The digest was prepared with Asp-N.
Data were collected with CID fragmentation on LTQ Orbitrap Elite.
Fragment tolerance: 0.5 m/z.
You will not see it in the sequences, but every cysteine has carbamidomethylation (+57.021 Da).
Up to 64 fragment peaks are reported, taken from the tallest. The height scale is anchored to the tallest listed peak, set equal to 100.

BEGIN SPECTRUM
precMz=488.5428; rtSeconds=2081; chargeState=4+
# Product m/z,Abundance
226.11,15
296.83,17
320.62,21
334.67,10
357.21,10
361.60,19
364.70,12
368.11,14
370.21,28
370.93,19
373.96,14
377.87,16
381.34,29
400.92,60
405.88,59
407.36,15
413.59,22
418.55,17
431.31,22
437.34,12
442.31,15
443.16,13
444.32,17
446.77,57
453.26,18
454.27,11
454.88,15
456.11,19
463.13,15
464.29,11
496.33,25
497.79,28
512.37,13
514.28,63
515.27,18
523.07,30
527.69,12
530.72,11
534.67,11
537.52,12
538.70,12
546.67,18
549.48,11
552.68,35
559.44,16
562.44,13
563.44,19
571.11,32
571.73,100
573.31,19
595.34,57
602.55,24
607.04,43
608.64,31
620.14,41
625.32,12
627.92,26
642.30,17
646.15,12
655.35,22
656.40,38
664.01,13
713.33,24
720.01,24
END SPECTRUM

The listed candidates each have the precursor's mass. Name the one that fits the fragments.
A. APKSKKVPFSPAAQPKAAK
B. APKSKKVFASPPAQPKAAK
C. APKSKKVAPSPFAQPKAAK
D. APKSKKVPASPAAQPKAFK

C

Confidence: high, 99%
Fragment assignments:
y11++	571.73
y5	514.28
b8++	405.88
y17+++	595.34
y12++	607.04
b12++	620.14
y13++	656.40
y16+++	552.68
y10++	523.07
b10++	497.79
y7	713.33
b13++	655.35
y5 iso1	515.27
y6	642.30
b5	512.37